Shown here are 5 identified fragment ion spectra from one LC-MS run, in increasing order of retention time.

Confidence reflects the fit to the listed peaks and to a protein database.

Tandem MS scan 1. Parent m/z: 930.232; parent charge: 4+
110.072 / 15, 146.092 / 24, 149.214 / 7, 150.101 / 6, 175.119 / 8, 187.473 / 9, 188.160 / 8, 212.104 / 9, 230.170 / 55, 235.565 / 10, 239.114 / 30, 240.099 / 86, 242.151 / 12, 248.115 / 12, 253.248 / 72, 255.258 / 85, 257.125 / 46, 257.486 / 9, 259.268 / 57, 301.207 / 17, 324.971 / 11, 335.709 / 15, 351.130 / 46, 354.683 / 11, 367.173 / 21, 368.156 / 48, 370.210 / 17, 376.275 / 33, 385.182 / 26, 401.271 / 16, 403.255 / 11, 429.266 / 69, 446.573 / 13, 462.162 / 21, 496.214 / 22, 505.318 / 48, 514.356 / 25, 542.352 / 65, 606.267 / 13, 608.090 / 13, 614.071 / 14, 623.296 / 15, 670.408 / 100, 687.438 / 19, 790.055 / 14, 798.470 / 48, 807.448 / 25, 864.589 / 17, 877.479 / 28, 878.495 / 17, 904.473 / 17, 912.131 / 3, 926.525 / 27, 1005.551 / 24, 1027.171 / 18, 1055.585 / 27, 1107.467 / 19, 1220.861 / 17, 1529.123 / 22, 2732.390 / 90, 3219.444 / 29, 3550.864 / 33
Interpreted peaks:
ion	m/z
H immonium	110.072
tag ion	230.170
b1	301.207
QLQ internal	370.210
y1	376.275
QQQ internal	385.182
a2	401.271
b2	429.266
y2	505.318
a3	514.356
b3	542.352
b4	670.408
b5	798.470
y6	877.479
b6	926.525
y7	1005.551
Putative peptide: (tmt)-AQLQQQQQQQLQQQQQQQQHQASVDEK(tmt) (0.90)

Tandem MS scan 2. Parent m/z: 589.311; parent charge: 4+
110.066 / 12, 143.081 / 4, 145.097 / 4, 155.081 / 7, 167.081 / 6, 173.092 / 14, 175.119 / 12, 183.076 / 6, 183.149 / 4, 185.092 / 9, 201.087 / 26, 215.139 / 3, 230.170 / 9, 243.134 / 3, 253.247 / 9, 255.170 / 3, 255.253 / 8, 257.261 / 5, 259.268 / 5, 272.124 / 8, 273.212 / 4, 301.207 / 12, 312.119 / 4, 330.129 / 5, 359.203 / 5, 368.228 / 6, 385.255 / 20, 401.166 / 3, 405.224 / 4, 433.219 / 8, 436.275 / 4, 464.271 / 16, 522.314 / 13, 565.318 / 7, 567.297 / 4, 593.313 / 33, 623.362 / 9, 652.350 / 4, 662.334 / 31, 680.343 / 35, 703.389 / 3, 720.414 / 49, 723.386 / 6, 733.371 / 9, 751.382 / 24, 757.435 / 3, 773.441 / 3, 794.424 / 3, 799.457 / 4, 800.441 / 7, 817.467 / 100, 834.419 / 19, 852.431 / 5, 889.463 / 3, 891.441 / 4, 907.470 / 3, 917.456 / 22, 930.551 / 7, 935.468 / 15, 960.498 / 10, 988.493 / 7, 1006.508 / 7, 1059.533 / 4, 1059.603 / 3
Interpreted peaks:
ion	m/z
AA internal	143.081
AT-28 internal	145.097
AT-18 internal	155.081
AT internal	173.092
y1	175.119
AE-18 internal	183.076
AE internal	201.087
EL-28 internal	215.139
tag ion	230.170
EL internal	243.134
AAE internal	272.124
a1	273.212
b1	301.207
EAE-18 internal	312.119
EAE internal	330.129
y3-17	368.228
y3	385.255
AEAE internal	401.166
PPTH internal	433.219
a2	436.275
b2	464.271
y4	522.314
a3	565.318
b3	593.313
y5	623.362
a4	652.350
b4-18	662.334
b4	680.343
y6-17	703.389
y6	720.414
a5	723.386
b5-18	733.371
b5	751.382
y7-18	799.457
y7-17	800.441
y7	817.467
b6-18	834.419
b6	852.431
y8	930.551
b7-18	935.468
b8-18	1006.508
y9	1059.603
Putative peptide: (tmt)-AYESATTAAEAELPPTHPIR (0.99)

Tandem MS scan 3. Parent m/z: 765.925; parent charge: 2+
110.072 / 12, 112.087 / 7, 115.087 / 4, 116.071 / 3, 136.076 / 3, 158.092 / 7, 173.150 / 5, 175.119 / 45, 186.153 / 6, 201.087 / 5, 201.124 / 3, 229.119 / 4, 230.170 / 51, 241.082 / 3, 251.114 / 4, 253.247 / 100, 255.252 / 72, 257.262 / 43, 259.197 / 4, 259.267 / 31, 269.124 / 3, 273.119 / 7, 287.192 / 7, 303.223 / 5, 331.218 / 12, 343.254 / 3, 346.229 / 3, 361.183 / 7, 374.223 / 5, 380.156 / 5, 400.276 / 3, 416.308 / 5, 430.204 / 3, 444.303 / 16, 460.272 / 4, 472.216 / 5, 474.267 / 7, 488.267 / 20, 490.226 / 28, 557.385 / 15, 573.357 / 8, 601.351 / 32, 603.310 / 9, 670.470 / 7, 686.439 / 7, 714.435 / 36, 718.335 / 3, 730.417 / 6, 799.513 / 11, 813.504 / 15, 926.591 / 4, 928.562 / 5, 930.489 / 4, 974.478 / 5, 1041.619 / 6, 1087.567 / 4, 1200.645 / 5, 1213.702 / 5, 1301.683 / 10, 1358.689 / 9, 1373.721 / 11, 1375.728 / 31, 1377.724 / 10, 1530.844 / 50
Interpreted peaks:
ion	m/z
R-17 immonium	112.087
y1-17	158.092
y1	175.119
tag ion	230.170
a1	259.197
y2-17	273.119
b1	287.192
a2	346.229
y3	361.183
b2	374.223
a3	460.272
y4-18	472.216
b3	488.267
y4	490.226
a4	573.357
b4	601.351
a5	686.439
b5	714.435
y6	718.335
b6	813.504
b7	926.591
y8	930.489
b8	1041.619
Putative peptide: (tmt)-GSNLLVLDEADR (0.90)

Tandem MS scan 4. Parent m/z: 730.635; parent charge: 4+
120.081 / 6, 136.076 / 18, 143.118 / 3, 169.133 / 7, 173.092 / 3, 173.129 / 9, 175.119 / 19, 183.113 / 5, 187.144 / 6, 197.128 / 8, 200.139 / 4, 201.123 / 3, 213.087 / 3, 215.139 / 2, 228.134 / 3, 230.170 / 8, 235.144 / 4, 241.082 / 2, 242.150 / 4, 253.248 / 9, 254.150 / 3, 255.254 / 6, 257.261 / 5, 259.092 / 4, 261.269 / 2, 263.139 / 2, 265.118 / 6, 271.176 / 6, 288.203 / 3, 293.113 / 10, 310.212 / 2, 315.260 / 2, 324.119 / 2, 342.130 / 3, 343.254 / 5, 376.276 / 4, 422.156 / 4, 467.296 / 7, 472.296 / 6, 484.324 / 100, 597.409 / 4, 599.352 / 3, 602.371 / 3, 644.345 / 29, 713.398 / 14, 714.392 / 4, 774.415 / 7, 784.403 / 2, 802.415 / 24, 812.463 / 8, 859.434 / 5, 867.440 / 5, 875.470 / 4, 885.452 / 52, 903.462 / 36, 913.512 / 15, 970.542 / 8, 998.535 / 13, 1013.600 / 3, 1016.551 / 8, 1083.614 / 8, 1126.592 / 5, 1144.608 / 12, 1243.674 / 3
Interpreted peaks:
ion	m/z
Y immonium	136.076
PV-28 internal	169.133
AT internal	173.092
TV-28 internal	173.129
y1	175.119
TV-18 internal	183.113
TI-28 internal	187.144
PV internal	197.128
QV-28 internal	200.139
TV internal	201.123
DP internal	213.087
TI internal	215.139
QV internal	228.134
tag ion	230.170
VY-28 internal	235.144
EE-18 internal	241.082
IQ internal	242.150
EE internal	259.092
VY internal	263.139
YE-28 internal	265.118
y2-17	271.176
y2	288.203
YE internal	293.113
PVL internal	310.212
a1	315.260
b1	343.254
YEE internal	422.156
y4-17	467.296
b2	472.296
y4	484.324
y5	599.352
b4	644.345
y6	713.398
a6	774.415
b6-18	784.403
b6	802.415
y7	812.463
a7	875.470
b7-18	885.452
b7	903.462
y8	913.512
b8-18	998.535
b8	1016.551
y10	1083.614
b9-18	1126.592
b9	1144.608
b10	1243.674
Putative peptide: (tmt)-LEGDSATIQVYEETAGLTVNDPVLR (0.99)

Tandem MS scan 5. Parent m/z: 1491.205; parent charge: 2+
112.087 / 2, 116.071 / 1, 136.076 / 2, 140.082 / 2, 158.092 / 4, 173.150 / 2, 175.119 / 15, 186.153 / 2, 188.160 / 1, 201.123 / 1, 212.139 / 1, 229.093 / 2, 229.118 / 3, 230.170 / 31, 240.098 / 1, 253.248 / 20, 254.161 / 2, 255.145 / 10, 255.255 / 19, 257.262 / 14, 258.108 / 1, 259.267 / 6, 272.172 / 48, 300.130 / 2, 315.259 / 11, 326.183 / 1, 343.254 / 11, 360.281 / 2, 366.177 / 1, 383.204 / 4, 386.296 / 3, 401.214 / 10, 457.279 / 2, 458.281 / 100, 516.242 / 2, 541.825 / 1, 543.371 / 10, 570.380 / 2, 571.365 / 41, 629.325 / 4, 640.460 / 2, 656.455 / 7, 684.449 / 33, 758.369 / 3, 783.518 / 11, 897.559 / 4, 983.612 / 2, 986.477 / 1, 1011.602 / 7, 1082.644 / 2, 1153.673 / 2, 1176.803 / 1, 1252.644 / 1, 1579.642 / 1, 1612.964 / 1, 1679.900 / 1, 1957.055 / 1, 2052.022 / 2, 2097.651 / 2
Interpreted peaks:
ion	m/z
R-17 immonium	112.087
Y immonium	136.076
y1-17	158.092
y1	175.119
DI-28 internal	201.123
NN internal	229.093
DI internal	229.118
tag ion	230.170
EQ-18 internal	240.098
y2-18	254.161
y2-17	255.145
EQ internal	258.108
y2	272.172
NNA internal	300.130
a1	315.259
b1	343.254
y3-18	383.204
y3	401.214
b2	458.281
y4	516.242
a3	543.371
b3	571.365
y5	629.325
a4	656.455
b4	684.449
y6	758.369
b5	783.518
b6	897.559
a7	983.612
y8	986.477
b7	1011.602
b8	1082.644
b9	1153.673
Putative peptide: [+229.1629]-IDILVNNAAEQYEC[+45.9877]GSVEEIDEPR (0.90)

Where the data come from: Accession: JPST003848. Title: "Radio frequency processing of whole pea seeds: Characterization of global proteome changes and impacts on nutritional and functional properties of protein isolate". Species: Lathyrus oleraceus subsp. oleraceus. Sample details: material: seed protein isolate. The digesting enzyme was trypsin. The data come from Q Exactive.